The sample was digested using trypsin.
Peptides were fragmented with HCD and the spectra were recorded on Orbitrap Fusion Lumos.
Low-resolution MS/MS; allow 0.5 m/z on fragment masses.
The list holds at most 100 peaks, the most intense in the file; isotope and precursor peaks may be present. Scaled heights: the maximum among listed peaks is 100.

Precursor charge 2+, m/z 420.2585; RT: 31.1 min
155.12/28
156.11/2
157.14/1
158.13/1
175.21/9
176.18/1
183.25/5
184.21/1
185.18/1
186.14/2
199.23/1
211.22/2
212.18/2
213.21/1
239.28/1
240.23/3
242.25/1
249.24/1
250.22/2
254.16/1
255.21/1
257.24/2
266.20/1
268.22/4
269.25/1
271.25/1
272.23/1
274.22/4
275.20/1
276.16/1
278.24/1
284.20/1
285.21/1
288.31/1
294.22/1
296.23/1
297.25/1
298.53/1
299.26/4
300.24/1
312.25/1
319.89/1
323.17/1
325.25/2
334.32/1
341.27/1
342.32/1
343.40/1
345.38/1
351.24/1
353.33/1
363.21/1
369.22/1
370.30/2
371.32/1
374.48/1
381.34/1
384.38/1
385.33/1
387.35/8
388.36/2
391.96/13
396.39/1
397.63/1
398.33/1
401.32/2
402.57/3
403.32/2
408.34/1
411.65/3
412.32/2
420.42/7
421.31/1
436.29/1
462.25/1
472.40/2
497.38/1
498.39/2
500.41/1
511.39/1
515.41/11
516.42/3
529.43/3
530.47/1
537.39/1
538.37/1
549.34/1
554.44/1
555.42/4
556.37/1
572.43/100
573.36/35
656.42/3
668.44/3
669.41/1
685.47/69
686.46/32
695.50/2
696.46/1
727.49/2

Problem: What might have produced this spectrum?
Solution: GPLGQLVR
Probability: 99%

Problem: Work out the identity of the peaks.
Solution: 155.12 b2, 175.21 y1, 240.23 a3, 250.22 b3-18, 268.22 b3, 274.22 y2, 370.30 y3-17, 371.32 y3-17 isotope, 387.35 y3, 388.36 y3 isotope, 391.96 y7(2+), 515.41 y4, 516.42 y4 isotope, 555.42 y5-17, 556.37 y5-17 isotope, 572.43 y5, 573.36 y5 isotope, 668.44 y6-17, 669.41 y6-17 isotope, 685.47 y6, 686.46 y6 isotope

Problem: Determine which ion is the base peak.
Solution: Assignment for m/z 572.43: y5, i.e. the last 5 residues (GQLVR), charge 1+.